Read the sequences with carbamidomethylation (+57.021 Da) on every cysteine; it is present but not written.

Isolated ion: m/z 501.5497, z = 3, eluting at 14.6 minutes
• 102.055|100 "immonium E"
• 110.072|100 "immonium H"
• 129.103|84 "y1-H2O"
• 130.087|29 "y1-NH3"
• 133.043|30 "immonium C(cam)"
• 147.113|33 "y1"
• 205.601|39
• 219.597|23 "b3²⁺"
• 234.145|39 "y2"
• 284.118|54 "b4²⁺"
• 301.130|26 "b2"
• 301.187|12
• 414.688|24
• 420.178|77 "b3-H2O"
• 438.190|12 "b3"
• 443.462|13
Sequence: HYHEANEDCISK (90%)
PTMs: only the fixed ones
Precursor mass error: +1.1 ppm
Share of listed intensity explained: 87%
Bond coverage: 5 of 11
Taxon: Mus musculus
Measured neutral mass: 1501.627 Da

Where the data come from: The sample comes from Mus musculus. Sample details: material: plantaris tendon; genotype: wild type; treatment: mechanical overload; time: 14 days overload; extract: 4 M guanidine-HCl soluble fraction. The enzyme used for digestion was trypsin. Instrument for these spectra: Q Exactive.